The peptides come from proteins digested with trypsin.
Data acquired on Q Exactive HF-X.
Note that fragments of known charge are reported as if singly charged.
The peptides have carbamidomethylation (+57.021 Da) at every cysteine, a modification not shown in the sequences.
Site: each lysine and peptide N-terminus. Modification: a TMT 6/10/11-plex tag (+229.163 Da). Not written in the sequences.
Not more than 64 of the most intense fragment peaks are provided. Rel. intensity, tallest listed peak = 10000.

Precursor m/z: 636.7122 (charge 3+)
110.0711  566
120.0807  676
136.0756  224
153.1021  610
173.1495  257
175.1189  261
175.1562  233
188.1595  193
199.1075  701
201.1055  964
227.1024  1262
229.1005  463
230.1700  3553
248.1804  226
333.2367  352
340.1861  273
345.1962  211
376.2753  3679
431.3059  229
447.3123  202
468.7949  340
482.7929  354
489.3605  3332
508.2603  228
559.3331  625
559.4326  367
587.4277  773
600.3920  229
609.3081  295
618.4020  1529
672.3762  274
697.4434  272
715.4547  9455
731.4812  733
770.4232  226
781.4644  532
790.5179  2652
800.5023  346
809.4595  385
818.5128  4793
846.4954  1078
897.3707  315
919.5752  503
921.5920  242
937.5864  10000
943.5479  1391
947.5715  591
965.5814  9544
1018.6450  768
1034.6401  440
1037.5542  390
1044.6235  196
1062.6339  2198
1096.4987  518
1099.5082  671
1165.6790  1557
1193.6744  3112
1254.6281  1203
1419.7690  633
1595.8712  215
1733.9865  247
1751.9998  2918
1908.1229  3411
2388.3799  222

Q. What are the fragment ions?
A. 376.2753 y1; 489.3605 y2; 618.4020 y3; 715.4547 y4; 846.4954 y5; 943.5479 y6; 587.4277 b1; 731.4812 b3; 818.5128 b4; 965.5814 b5; 1062.6339 b6; 1193.6744 b7; 1419.7690 b9; 600.3920 y3-18; 697.4434 y4-18; 800.5023 b4-18; 947.5715 b5-18; 1044.6235 b6-18; 559.4326 a1; 790.5179 a4; 937.5864 a5; 1034.6401 a6; 1165.6790 a7; 1908.1229 p; 199.1075 PE-28 internal; 201.1055 PM-28 internal; 227.1024 PE internal; 229.1005 PM internal; 340.1861 PEL internal; 120.0807 Imm-F; 230.1700 tag ion

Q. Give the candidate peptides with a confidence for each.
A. KSGSFPMPELK
ID confidence: firm

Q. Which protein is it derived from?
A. Integrin alpha-1 (ITGA1, P56199), residues 991 to 1001.

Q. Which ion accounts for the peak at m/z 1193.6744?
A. m/z 1193.6744 = b7; the first 7 residues (KSGSFPM), charge 1+.

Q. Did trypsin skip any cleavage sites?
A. 1 (after K1).

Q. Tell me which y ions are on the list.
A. y1, y2, y3, y4, y5 and y6.